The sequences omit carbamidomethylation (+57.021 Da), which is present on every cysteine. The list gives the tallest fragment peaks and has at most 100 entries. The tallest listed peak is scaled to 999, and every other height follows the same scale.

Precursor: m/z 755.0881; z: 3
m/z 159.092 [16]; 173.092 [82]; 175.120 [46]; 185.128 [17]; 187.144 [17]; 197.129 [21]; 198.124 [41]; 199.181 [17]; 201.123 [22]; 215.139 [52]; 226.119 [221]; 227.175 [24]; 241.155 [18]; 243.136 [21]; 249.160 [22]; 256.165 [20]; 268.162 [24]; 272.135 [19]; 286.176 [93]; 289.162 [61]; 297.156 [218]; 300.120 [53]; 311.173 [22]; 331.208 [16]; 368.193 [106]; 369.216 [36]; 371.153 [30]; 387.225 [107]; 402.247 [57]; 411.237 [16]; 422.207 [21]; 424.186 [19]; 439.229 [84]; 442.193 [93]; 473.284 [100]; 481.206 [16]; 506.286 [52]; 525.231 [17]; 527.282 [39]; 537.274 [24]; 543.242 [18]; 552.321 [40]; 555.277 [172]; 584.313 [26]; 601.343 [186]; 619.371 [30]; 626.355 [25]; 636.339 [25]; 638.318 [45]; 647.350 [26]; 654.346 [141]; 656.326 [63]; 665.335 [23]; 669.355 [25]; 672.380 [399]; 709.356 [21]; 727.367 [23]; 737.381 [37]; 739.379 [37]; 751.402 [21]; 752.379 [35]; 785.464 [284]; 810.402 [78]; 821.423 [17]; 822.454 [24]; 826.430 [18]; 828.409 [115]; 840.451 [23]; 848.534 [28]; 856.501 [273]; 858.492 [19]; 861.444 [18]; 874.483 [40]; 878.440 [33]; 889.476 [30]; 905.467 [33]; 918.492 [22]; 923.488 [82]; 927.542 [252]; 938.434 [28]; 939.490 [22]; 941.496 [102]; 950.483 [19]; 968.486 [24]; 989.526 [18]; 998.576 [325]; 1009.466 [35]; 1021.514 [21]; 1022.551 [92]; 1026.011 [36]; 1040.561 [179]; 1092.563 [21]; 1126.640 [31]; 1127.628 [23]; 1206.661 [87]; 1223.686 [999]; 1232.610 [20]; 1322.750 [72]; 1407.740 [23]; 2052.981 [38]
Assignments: 175.120 is y1+, 289.162 is y2+, 402.247 is y3+, 473.284 is y4+, 601.343 is y5+, 672.380 is y6+, 785.464 is y7+, 856.501 is y8+, 927.542 is y9+, 998.576 is y10+, 1126.640 is y11+, 1223.686 is y12+, 1322.750 is y13+, 173.092 is b2+, 286.176 is b3+, 387.225 is b4+, 828.409 is b9+, 941.496 is b10+, 1040.561 is b11+, 1407.740 is b15+, 272.135 is y2-NH3+, 584.313 is y5-NH3+, 1206.661 is y12-NH3+, 369.216 is b4-H2O+, 810.402 is b9-H2O+, 923.488 is b10-H2O+, 1022.551 is b11-H2O+, 185.128 is int AL, 187.144 is int LT-CO, 197.129 is int VP, 198.124 is int PQ-CO, 215.139 is int LT, 226.119 is int PQ, 256.165 is int AAL, 297.156 is int PQA, 300.120 is int PSD, 368.193 is int PQAA, 439.229 is int PQAAA, 442.193 is int PSDAA, 555.277 is int PSDAAL
Plausible peptides:
#1 TALTPSDAALVPQAAALAQALNR (prob. 99%)
Modifications: none
Precursor mass error: +4.1 ppm
Matched intensity: 76%
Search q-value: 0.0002
From protein: Uncharacterized protein (SMACR_03000, A0A8S8ZX57)
Residues: 385-407
Organism: Sordaria macrospora
Observed mass: 2262.242 Da
Order taken from the database: T1-A2, P5-A9

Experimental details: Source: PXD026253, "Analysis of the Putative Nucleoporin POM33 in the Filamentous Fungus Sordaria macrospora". The sample derives from Sordaria macrospora. Conditions of this sample: material: mycelium; medium: biomalt maize medium (BMM), liquid; time: 3 days growth; extract: anti-TagRFP-T pulldown, in-gel tryptic digest. Cleavage enzyme: trypsin. The instrument was Q Exactive HF. These are deconvoluted peaks, so an ion of higher charge, the precursor included, can appear at its 1+ m/z.